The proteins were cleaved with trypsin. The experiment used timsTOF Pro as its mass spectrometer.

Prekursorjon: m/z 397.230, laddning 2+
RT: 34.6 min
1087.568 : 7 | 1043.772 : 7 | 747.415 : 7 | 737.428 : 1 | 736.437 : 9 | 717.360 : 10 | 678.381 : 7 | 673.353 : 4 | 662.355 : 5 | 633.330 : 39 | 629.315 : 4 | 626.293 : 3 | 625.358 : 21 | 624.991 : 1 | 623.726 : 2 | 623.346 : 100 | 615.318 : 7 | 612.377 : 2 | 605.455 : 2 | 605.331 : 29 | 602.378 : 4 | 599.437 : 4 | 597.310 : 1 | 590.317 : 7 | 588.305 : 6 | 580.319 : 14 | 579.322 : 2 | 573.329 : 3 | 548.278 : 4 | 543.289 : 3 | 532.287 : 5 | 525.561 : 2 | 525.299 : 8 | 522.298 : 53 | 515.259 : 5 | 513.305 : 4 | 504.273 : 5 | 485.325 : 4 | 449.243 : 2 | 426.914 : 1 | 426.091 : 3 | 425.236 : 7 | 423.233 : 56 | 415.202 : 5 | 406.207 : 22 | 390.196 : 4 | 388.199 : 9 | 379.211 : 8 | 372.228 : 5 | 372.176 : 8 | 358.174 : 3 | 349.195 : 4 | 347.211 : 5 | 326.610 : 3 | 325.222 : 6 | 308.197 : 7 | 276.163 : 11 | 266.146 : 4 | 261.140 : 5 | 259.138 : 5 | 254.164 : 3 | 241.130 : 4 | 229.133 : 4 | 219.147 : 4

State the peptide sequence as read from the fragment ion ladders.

The precursor appears at m/z 397.230 with charge 2+; its neutral mass is 792.445 Da.

y ions: C-terminus first, starting mass water plus a proton (19.018):
y2 276.163: +257.145 = tentatively E + K, or R + T, order unknown
y3 423.233: +147.070 = F
y4 522.298: +99.065 = V
y5 623.346: +101.048 = T
y6 736.437: +113.091 = L/I
Step from the last y ion to MH+: 57.02 = G

What the steps support is GLTVF[gap 257.145]; they leave the rest open. Any L could be I.

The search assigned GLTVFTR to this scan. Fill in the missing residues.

TR accounts for the 257.145 gap (calc. 257.149).
The peptide's calculated mass is 792.449 Da.

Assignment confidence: 0.99
Peak assignments: [(259.138, "y2-NH3"), (276.163, "y2"), (406.207, "y3-NH3"), (423.233, "y3"), (522.298, "y4"), (605.331, "y5-H2O"), (623.346, "y5"), (736.437, "y6")]